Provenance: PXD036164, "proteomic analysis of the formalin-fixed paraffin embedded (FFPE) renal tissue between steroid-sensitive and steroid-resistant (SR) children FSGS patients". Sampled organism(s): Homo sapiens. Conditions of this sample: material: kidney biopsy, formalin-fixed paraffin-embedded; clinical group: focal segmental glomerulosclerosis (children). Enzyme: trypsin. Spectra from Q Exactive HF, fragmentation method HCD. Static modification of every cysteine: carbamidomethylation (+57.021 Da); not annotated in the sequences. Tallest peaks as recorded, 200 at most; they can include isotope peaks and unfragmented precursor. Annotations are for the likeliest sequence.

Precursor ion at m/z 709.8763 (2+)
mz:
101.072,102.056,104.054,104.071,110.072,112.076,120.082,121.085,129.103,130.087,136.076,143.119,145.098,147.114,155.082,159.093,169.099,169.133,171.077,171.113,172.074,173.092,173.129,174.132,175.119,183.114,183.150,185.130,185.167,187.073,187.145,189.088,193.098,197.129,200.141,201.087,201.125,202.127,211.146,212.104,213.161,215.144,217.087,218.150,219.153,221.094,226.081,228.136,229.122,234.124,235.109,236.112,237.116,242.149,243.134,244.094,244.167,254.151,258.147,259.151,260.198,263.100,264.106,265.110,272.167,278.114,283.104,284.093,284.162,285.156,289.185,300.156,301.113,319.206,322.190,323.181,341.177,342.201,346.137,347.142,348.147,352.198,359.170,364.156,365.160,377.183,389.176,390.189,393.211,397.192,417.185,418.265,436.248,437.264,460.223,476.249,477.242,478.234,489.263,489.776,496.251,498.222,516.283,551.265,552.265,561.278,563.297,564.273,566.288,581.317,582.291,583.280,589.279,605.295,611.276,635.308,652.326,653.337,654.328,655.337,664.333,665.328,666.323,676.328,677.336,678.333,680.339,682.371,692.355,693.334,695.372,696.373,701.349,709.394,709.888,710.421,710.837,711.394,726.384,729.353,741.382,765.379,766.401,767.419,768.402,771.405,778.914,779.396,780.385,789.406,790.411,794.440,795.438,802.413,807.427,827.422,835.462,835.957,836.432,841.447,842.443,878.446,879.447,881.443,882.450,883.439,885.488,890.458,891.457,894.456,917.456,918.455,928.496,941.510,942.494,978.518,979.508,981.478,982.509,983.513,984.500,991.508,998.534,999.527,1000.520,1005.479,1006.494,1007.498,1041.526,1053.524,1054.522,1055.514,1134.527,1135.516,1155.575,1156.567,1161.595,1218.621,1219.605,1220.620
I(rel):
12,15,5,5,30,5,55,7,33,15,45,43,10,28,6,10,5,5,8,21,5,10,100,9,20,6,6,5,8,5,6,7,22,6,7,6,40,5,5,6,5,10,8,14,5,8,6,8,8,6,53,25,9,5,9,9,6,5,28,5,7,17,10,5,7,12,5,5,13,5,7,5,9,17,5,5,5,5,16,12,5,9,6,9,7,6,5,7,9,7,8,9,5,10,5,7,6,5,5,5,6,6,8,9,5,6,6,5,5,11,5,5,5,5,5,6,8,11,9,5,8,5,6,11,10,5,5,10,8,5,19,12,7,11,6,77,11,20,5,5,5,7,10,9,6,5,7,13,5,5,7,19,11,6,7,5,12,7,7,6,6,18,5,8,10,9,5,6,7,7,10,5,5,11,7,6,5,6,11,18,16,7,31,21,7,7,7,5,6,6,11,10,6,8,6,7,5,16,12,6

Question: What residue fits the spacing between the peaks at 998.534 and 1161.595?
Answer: The residue matching the gap of 163.061 is tyrosine (Y), residue mass 163.063.

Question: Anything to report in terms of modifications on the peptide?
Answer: Modifications to report: none.

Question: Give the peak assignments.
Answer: [(147.114, "y1"), (218.150, "y2"), (418.265, "y4"), (695.372, "y6"), (794.440, "y7"), (941.510, "y8"), (998.534, "y9"), (1161.595, "y10"), (1218.621, "y11"), (201.125, "b2"), (258.147, "b3"), (478.234, "b5"), (129.103, "y1-H2O"), (130.087, "y1-NH3"), (200.141, "y2-H2O"), (183.114, "b2-H2O"), (460.223, "b5-H2O"), (173.129, "a2"), (701.349, "prec-NH3++"), (278.114, "internal GYG"), (377.183, "internal VNY"), (476.249, "internal VNYV"), (120.082, "immonium F"), (136.076, "immonium Y"), (121.085, "immonium F isotope"), (174.132, "a2 isotope"), (202.127, "b2 isotope"), (219.153, "y2 isotope"), (259.151, "b3 isotope"), (696.373, "y6 isotope"), (795.438, "y7 isotope")]

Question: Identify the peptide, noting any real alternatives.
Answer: SLGYGFVNYVTAK
Confidence: confident

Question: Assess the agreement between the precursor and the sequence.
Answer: m/z calculated: 709.8694. Resulting error: +9.8 ppm.

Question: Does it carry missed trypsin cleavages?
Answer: There are none.

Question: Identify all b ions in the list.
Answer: b2, b3 and b5.